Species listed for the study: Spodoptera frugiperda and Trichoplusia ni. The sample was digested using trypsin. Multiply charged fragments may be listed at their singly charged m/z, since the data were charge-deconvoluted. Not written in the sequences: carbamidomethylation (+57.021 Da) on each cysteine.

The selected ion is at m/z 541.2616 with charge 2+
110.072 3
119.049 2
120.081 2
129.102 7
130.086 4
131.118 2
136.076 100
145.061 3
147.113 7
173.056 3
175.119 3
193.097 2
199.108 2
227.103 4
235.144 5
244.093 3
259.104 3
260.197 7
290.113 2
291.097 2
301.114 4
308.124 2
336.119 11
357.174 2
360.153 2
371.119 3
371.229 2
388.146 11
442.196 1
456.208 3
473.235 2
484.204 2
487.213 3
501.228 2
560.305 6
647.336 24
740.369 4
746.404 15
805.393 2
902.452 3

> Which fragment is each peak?
y1 +K 147.113, y2 +I 260.197, y5 +GNE 560.305, y6 +S 647.336, y7 +V 746.404, b2 +DG 173.056, b3 +Y 336.119, y1-H2O 129.102, y1-NH3 130.086, y3-H2O 371.229, a2 145.061, a3 308.124, internal-NE 244.093, internal-SGN 259.104, internal-GNE 301.114, internal-SGNE 388.146, immonium Y 136.076

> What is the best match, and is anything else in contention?
DGYVSGNEIK
Conf.: confident

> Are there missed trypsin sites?
No.

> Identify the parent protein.
Epidermal growth factor receptor substrate 15-like 1 isoform X1 (LOC118265712, A0A9R0EUR6, Spodoptera frugiperda), residues 347 to 356 (other genes whose proteins hold it: 1).